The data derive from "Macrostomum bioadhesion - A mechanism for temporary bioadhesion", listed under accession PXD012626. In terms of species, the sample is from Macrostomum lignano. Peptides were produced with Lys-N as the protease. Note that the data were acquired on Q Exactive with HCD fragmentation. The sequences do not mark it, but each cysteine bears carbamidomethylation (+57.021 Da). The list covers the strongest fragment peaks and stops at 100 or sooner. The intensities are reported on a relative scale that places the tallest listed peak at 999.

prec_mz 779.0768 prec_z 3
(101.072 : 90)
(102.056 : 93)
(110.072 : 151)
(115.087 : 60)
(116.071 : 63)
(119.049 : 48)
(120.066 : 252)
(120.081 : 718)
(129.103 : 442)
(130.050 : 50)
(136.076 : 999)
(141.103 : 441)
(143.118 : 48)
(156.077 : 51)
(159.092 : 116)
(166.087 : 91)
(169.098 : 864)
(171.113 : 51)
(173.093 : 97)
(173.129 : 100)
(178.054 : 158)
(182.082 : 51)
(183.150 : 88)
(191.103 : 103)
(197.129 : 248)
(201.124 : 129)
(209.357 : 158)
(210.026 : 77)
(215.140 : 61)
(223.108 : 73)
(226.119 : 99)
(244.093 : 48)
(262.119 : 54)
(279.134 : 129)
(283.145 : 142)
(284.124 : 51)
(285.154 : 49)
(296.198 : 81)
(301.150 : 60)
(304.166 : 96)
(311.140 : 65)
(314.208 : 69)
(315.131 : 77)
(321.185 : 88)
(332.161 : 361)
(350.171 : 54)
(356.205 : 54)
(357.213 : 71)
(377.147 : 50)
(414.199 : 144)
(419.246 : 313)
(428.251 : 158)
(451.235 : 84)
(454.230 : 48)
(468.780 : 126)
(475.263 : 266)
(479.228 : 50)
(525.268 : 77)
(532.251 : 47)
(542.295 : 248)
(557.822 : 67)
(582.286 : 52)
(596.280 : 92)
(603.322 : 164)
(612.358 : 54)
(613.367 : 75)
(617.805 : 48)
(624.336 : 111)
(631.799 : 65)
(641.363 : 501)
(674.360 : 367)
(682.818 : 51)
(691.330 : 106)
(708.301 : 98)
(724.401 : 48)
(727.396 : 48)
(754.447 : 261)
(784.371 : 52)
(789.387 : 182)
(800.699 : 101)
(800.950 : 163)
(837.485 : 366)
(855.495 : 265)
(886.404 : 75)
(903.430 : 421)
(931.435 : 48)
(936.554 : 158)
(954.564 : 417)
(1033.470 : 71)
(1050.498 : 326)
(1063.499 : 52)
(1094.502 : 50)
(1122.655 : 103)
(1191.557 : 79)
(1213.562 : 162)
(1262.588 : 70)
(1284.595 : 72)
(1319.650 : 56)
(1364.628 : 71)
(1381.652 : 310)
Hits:
1. KVENAVITVPAYFNDAQRQAT (0.99)
Elemental formula: C103H163N29O33
Monoisotopic mass: 2334.1968 Da
Error: +5.0 ppm
Intensity explained: 77%
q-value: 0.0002
Residues whose order the peaks leave open: K1-E3, N4-A5, R18-Q19
What each peak is: [(101.072, "imm Q"), (102.056, "y1-H2O"), (120.066, "y1"), (120.081, "imm F"), (136.076, "imm Y"), (141.103, "int(PA-CO)"), (143.118, "int(AV-CO)"), (169.098, "int(PA)"), (171.113, "int(AV)"), (173.093, "y2-H2O"), (173.129, "int(TV-CO)"), (191.103, "y2"), (197.129, "int(VP)"), (201.124, "int(TV)"), (215.140, "int(IT)"), (244.093, "int(EN)"), (262.119, "int(FN)"), (283.145, "int(YF-CO)"), (296.198, "int(VIT-H2O)"), (301.150, "y3-H2O"), (311.140, "int(YF)"), (314.208, "int(VIT)"), (315.131, "int(ENA)"), (321.185, "b6^2"), (332.161, "int(PAY)"), (356.205, "int(AQR)"), (357.213, "b3"), (377.147, "int(FND)"), (414.199, "int(VENA)"), (419.246, "b8-H2O^2"), (428.251, "b8^2"), (454.230, "b4-NH3"), (468.780, "b9-H2O^2"), (475.263, "y4"), (479.228, "int(PAYF)"), (525.268, "b5-NH3"), (542.295, "b5"), (603.322, "y5"), (613.367, "a6"), (624.336, "b6-NH3"), (641.363, "b6"), (674.360, "y6"), (682.818, "y12-NH3^2"), (691.330, "y12^2"), (708.301, "int(PAYFND)"), (754.447, "b7"), (789.387, "y7"), (837.485, "b8-H2O"), (855.495, "b8"), (886.404, "y8-NH3"), (903.430, "y8"), (936.554, "b9-H2O"), (954.564, "b9"), (1033.470, "y9-NH3"), (1050.498, "y9"), (1122.655, "b11"), (1213.562, "y10"), (1284.595, "y11"), (1364.628, "y12-NH3"), (1381.652, "y12")]